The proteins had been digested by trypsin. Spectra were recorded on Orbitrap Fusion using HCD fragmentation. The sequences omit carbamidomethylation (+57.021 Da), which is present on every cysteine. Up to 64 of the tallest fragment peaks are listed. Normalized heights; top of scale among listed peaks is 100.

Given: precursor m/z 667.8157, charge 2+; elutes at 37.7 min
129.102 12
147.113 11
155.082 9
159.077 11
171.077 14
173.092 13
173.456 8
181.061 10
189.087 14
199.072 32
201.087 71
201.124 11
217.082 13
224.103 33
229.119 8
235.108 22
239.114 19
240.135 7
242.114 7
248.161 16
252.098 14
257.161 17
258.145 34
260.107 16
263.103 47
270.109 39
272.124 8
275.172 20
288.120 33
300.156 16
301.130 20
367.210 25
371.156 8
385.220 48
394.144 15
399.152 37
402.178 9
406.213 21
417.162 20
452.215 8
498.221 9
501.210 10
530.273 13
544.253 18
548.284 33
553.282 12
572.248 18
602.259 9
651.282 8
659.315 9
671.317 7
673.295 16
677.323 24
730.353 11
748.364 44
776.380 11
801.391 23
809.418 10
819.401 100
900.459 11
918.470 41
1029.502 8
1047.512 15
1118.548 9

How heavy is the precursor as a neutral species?
1333.617 Da, i.e. (m/z − 1.00728) × 2.

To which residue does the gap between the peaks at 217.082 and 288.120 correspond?
The spacing comes out at 71.038. That corresponds to alanine (A), residue mass 71.037.

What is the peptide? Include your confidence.
ESAEVAAEYHTK [firm]

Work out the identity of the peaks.
819.401 y7
201.087 internal AE
385.220 y3
748.364 y6
918.470 y8
270.109 b3-H2O
399.152 b4-H2O
548.284 y4
288.120 b3
199.072 b2-H2O
367.210 y3-H2O
677.323 y5
801.391 y7-H2O
301.130 internal YH
417.162 b4
239.114 internal HT
248.161 y2
300.156 internal AEV
1047.512 y9
189.087 a2
217.082 b2
173.092 internal AE-CO
530.273 y4-H2O
129.102 y1-H2O
147.113 y1
201.124 internal EV-CO
159.077 internal SA
900.459 y8-H2O
730.353 y6-H2O
501.210 internal AEYH
659.315 y5-H2O
1118.548 y10
498.221 b5-H2O
402.178 internal YHT
229.119 internal EV
1029.502 y9-H2O
272.124 internal AAE

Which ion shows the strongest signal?
At m/z 819.401: y7, corresponding to the last 7 residues (AAEYHTK), charge 1+.